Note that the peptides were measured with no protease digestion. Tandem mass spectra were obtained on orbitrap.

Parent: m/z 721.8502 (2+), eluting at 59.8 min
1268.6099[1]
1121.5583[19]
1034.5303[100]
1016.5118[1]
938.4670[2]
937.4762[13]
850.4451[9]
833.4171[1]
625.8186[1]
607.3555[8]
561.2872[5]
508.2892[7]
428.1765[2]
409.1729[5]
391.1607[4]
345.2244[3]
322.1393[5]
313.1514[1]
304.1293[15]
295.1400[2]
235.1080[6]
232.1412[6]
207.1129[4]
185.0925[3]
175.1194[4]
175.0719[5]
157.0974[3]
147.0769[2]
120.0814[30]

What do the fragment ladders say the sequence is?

The neutral mass of the precursor (m/z 721.8502, 2+) is 1441.686 Da.

From the C-terminus, the y series, with water plus one proton (19.018) as its origin:
y1 175.1194: +156.1016 = R
y2 232.1412: +57.0218 = G
y3 345.2244: +113.0832 = L/I
y4 508.2892: +163.0648 = Y
y5 607.3555: +99.0663 = V
y7 850.4451: +243.0896 = possibly D + Q, or E + N, or G + W (order not shown)
y8 937.4762: +87.0311 = S
y9 1034.5303: +97.0541 = P
y10 1121.5583: +87.0280 = S
Difference between MH+ and the last y ion: 321.13 = residues not identified by this step

b series | from N-terminus | start H+ (1.007):
b2 175.0719: +174.0646 = possibly A + C, or S + S (order not shown)
b3 322.1393: +147.0674 = F
b4 409.1729: +87.0336 = S

Reading, N- to C-terminus: {174.0646}FSPS{243.0896}VYLGR (unresolved stretches are given as masses). Each L may be isoleucine.

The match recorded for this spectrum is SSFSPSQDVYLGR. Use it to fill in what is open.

SS accounts for the 174.0646 gap (calc. 174.064).
QD accounts for the 243.0896 gap (calc. 243.086).
Total: 1441.684 Da calculated, 1441.686 Da from the precursor.

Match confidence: secure, 99%
Peaks accounted for:
120.0814 → imm F
147.0769 → a2
157.0974 → internal-SP-CO
175.0719 → b2
175.1194 → y1
185.0925 → internal-SP
207.1129 → internal-SF-CO
232.1412 → y2
235.1080 → internal-SF
295.1400 → internal-PSQ-H2O
304.1293 → b3-H2O
313.1514 → internal-PSQ
322.1393 → b3
345.2244 → y3
391.1607 → b4-H2O
409.1729 → b4
428.1765 → internal-PSQD
508.2892 → y4
561.2872 → y10^2
607.3555 → y5
625.8186 → y11-H2O^2
833.4171 → y7-NH3
850.4451 → y7
937.4762 → y8
1016.5118 → y9-H2O
1034.5303 → y9
1121.5583 → y10